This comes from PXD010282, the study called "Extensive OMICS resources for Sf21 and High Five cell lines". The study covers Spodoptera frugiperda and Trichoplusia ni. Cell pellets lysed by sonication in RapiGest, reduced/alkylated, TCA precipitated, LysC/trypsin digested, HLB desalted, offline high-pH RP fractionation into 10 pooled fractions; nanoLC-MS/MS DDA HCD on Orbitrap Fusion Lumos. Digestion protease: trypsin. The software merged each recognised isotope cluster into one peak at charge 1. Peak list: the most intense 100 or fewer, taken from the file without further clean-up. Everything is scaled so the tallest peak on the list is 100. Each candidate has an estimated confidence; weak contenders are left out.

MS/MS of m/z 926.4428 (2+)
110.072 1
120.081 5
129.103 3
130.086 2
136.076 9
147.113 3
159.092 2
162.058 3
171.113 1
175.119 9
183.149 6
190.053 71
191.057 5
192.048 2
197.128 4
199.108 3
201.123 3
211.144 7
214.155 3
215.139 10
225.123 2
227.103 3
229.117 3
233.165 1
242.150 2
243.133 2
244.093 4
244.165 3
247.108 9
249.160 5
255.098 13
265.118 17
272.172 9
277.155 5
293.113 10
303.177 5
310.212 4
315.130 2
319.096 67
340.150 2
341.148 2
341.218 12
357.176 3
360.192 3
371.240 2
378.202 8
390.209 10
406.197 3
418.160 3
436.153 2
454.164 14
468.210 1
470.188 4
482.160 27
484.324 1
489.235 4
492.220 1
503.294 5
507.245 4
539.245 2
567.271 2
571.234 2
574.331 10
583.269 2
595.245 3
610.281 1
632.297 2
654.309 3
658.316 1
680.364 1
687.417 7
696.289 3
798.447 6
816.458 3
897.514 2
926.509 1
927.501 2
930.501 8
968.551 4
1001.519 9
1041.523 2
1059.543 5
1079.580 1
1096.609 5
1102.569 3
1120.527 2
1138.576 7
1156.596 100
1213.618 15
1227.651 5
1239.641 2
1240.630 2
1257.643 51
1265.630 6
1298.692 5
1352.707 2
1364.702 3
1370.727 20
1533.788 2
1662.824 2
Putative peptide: [Acetyl]-M[Oxidation]EYITPENEIALSGAR [confident]
PTMs: acetylation on the N-terminus and oxidation on M1 | Precursor mass error: -0.5 ppm | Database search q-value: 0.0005 | Neutral mass: 1850.871 Da | Order not fixed by the main ion series: G14-A15
Peak annotations:
136.076,imm Y
162.058,a1
171.113,internal TP-CO
175.119,y1
190.053,b1
191.057,b1 13C
197.128,internal IT-H2O
199.108,internal TP
201.123,internal LS
215.139,internal IT
225.123,internal EI-H2O
227.103,internal PE
243.133,internal EI
244.093,internal EN
249.160,internal YI-CO
255.098,b2-CH4SO
265.118,internal EY-CO
277.155,internal YI
293.113,internal EY
303.177,y3
319.096,b2
341.148,internal PEN
357.176,internal NEI
360.192,internal YIT-H2O
378.202,internal YIT
390.209,y4
406.197,internal EYI
418.160,b3-CH4SO
454.164,a3
470.188,internal PENE
482.160,b3
503.294,y5
507.245,internal EYIT
574.331,y6
583.269,internal PENEI
595.245,b4
632.297,b5-CH4SO
654.309,internal PENEIA
687.417,y7
696.289,b5
798.447,y8-H2O
816.458,y8
930.501,y9
1041.523,y10-H2O
1059.543,y10
1138.576,y11-H2O
1156.596,y11
1239.641,y12-H2O
1257.643,y12
1352.707,y13-H2O
1370.727,y13
1533.788,y14
1662.824,y15